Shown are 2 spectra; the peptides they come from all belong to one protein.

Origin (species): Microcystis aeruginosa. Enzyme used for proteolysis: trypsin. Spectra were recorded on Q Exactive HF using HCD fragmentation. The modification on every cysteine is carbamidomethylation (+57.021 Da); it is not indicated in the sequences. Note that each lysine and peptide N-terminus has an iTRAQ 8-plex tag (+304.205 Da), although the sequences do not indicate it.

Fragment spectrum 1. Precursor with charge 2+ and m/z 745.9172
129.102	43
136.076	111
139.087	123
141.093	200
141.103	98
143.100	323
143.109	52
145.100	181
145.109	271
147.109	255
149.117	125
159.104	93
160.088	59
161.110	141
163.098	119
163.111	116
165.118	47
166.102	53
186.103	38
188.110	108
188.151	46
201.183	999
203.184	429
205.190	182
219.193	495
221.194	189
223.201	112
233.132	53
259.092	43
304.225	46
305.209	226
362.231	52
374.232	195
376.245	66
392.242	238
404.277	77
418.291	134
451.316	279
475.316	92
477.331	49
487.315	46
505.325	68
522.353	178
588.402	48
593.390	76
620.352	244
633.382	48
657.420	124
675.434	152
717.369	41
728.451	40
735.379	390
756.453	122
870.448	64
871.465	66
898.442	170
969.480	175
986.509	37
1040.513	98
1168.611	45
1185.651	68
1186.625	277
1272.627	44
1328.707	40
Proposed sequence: SLDDYAAK (confidence 99%)
Ions assigned:
m/z 136.076: imm. Y
m/z 305.209: cleaved tag
m/z 392.242: b1
m/z 451.316: y1
m/z 477.331: a2
m/z 487.315: b2-H2O
m/z 505.325: b2
m/z 522.353: y2
m/z 593.390: y3
m/z 620.352: b3
m/z 717.369: b4-H2O
m/z 735.379: b4
m/z 756.453: y4
m/z 870.448: a5
m/z 898.442: b5
m/z 969.480: b6
m/z 986.509: y6
m/z 1040.513: b7

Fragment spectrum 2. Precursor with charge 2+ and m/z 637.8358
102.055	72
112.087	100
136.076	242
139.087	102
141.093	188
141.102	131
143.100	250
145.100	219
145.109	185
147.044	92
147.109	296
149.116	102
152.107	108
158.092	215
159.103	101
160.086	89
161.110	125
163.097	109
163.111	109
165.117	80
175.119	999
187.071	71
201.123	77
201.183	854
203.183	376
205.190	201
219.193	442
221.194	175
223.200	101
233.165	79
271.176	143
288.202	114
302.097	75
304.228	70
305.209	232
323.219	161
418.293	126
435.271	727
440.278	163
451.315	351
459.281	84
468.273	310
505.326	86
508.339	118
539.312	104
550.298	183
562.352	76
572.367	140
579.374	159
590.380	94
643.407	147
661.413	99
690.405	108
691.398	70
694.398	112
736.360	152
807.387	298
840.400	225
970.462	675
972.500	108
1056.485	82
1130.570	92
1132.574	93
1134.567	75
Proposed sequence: YAGEN[Deamidated]FLR (confidence 99%)
Ions assigned:
m/z 102.055: imm. E
m/z 112.087: imm. R-NH3
m/z 136.076: imm. Y
m/z 158.092: y1-NH3
m/z 175.119: y1
m/z 271.176: y2-NH3
m/z 288.202: y2
m/z 302.097: int(GEN[Deamidated])
m/z 305.209: cleaved tag
m/z 435.271: y3
m/z 440.278: a1
m/z 468.273: b1
m/z 539.312: b2
m/z 550.298: y4
m/z 736.360: y6
m/z 840.400: b5

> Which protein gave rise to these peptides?
Fructose-1,6-bisphosphate aldolase (fbaA, B0JLP5).

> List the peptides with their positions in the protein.
YAGENFLR (56-63), SLDDYAAK (336-343).

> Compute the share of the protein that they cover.
4% coverage, from 16 of 359 residues.